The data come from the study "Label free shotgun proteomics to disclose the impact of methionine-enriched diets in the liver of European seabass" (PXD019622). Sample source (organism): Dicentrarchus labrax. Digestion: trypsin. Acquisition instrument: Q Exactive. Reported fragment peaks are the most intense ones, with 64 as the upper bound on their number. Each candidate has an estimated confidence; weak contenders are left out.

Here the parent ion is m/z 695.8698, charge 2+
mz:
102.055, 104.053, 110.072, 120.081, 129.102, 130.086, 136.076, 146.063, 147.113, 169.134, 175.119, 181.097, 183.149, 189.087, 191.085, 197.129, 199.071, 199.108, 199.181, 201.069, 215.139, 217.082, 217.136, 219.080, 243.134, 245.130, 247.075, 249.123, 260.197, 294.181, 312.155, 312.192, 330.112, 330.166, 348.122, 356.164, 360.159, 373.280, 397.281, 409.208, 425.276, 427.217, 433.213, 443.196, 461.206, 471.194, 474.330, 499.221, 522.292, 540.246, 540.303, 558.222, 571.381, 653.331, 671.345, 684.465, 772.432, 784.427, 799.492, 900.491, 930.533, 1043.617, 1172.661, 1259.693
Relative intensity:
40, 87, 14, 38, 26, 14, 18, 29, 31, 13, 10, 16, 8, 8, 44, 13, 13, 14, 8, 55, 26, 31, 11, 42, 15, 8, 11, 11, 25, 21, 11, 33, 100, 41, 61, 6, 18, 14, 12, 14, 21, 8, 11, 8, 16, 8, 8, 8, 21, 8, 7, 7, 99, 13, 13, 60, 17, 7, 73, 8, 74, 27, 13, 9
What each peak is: y1 (147.11), y2 (260.20), y3 (373.28), y4 (474.33), y5 (571.38), y6 (684.47), y7 (799.49), y8 (930.53), y9 (1043.62), y10 (1172.66), y11 (1259.69), b2 (219.08), b3 (348.12), b4 (461.21), y1-H2O (129.10), y1-NH3 (130.09), b2-H2O (201.07), b3-H2O (330.11), b4-H2O (443.20), a2 (191.09), a4 (433.21), int PT-H2O (181.10), int SE-CO (189.09), int TI-H2O (197.13), int SE-H2O (199.07), int PT (199.11), int TI (215.14), int SE (217.08), int LM-CO (217.14), int EL (243.13), int LM (245.13), int MD (247.08), int LPT-H2O (294.18), int SEL-H2O (312.16), int LPT (312.19), int SEL (330.17), int LMD (360.16), int LPTI (425.28), int DLPT (427.22), imm. E (102.06), imm. M (104.05)
Call: MSELMDLPTIIK 99%
Modified residues: none; Matched intensity: 81%; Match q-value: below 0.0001; Protein match: Alpha-L-fucosidase (LOC127357702, A0A8C4H0D8); Residues: 306-317; Protein's organism: Dicentrarchus labrax; Residues whose order the peaks leave open: none